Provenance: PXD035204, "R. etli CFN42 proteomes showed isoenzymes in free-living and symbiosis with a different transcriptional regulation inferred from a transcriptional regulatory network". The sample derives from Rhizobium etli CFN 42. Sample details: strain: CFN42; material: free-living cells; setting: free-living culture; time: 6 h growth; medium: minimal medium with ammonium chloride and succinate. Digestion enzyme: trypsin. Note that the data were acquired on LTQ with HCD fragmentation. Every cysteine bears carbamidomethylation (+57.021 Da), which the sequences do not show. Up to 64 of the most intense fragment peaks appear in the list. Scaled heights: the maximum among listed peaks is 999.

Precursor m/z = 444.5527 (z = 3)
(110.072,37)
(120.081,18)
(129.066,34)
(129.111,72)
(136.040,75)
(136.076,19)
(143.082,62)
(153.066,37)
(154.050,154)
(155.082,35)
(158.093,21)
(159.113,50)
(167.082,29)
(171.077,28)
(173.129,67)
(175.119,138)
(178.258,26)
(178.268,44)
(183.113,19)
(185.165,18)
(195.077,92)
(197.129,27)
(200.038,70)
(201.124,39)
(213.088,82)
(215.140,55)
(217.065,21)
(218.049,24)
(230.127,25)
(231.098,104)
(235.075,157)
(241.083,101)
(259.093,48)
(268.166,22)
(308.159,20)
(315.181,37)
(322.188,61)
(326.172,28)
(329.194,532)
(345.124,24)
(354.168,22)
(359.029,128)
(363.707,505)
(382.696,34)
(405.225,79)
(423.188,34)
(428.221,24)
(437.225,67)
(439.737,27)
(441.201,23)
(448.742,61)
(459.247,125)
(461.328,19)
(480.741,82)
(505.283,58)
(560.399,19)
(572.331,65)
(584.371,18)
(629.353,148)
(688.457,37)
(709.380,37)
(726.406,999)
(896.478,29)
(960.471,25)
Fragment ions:
| m/z | ion |
|---|---|
| 175.119 | y1 +R |
| 322.188 | y2 +F |
| 459.247 | y3 +H |
| 230.127 | y3(2+) |
| 572.331 | y4 +L |
| 629.353 | y5 +G |
| 315.181 | y5(2+) |
| 726.406 | y6 +P |
| 363.707 | y6(2+) |
| 437.225 | y7(2+) +M(ox) |
| 960.471 | y8 +S |
| 480.741 | y8(2+) |
| 259.093 | b2 +EE |
| 158.093 | y1-17 |
| 709.380 | y6-17 |
| 405.225 | y7-64(2+) |
| 896.478 | y8-64 |
| 448.742 | y8-64(2+) |
| 241.083 | b2-18 |
| 354.168 | b3-18 |
| 441.201 | b4-18 |
| 231.098 | a2 |
| 155.082 | internal PG |
| 173.129 | internal IS-28 |
| 183.113 | internal IS-18 |
| 201.124 | internal IS |
| 217.065 | internal SM(ox)-18 |
| 235.075 | internal SM(ox) |
| 268.166 | internal PGL |
| 110.072 | imm H |
| 120.081 | imm F |
Possible identities:
  EEISM(ox)PGLHFR (confident)
Mods: oxidation on M5
Calculated monoisotopic mass: 1330.6340 Da
Matched intensity: 62%
Protein: Protein HflK (hflK, Q2K6H0)
Organism: Rhizobium etli
Precursor neutral mass: 1330.636 Da
Residues whose order the peaks leave open: none